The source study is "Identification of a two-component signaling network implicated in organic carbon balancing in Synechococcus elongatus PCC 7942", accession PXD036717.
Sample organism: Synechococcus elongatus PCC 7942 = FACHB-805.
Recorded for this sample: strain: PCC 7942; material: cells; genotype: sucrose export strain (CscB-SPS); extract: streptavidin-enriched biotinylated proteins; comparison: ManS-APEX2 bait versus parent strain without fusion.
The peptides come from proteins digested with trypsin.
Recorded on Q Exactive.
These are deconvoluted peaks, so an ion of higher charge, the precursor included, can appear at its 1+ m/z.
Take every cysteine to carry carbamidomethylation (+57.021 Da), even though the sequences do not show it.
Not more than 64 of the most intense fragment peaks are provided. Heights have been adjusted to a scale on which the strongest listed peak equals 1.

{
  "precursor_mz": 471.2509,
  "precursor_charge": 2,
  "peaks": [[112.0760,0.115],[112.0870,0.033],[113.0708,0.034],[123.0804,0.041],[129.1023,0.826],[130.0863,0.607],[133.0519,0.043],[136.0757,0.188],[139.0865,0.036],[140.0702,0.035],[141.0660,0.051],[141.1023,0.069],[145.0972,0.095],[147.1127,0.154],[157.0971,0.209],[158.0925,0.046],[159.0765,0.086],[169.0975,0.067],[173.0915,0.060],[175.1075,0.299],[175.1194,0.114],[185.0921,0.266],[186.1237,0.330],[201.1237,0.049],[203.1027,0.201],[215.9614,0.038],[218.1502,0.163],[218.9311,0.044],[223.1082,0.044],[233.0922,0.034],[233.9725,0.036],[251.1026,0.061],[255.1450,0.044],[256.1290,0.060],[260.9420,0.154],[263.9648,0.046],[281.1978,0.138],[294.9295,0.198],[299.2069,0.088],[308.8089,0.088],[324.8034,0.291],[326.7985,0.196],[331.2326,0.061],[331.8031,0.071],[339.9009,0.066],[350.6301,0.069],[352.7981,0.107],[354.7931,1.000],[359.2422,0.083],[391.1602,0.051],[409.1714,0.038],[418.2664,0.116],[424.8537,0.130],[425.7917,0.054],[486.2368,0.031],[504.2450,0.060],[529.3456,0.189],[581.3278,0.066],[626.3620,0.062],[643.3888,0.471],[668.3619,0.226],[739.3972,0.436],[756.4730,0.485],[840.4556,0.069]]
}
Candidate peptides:
- TTASYSLAK (very high)
Modifications: none
Molecular formula: C41H68N10O15
Matched intensity: 39%
Cleavages seen: 7 of 8
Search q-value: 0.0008
Species: Synechococcus elongatus
Stretches of unproven order: none
Peak assignments: 129.10: y1-H2O, 130.09: y1-NH3, 136.08: imm. Y, 147.11: y1, 175.11: a2, 185.09: b2-H2O, 201.12: y2-NH3, 203.10: b2, 218.15: y2, 256.13: b3-H2O, 331.23: y3, 409.17: internal ASYS, 418.27: y4, 581.33: y5, 668.36: y6, 739.40: y7